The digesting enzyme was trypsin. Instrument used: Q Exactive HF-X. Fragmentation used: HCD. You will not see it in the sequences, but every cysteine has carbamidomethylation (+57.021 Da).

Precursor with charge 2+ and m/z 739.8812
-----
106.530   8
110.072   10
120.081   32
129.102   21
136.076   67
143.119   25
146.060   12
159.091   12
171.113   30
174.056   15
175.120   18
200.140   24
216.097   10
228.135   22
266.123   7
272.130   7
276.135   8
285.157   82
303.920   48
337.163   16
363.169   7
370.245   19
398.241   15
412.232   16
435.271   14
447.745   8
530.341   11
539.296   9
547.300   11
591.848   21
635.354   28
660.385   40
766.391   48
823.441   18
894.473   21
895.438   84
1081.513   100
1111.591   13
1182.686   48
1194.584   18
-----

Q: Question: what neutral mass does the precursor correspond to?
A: 1477.748 Da [(m/z − 1.00728) × 2].

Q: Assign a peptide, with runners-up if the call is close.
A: GLNLWEMAEFLR [0.99]

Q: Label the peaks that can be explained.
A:
| m/z | ion |
|---|---|
| 1081.513 | y8 |
| 895.438 | y7 |
| 285.157 | b3 |
| 766.391 | y6 |
| 120.081 | imm. F |
| 171.113 | b2 |
| 635.354 | y5 |
| 143.119 | a2 |
| 200.140 | int LN-CO |
| 228.135 | int LN |
| 370.245 | a4 |
| 175.120 | y1 |
| 398.241 | b4 |
| 435.271 | y3 |
| 159.091 | imm. W |

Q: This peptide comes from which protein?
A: N-acetylglucosamine-1-phosphodiester alpha-N-acetylglucosaminidase (Nagpa, Q8BJ48), residues 265 to 276.

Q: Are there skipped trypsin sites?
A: The peptide contains none.

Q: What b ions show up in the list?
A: b2, b3 and b4.

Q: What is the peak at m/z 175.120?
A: m/z 175.120: y1, the last residue (R), charge 1+.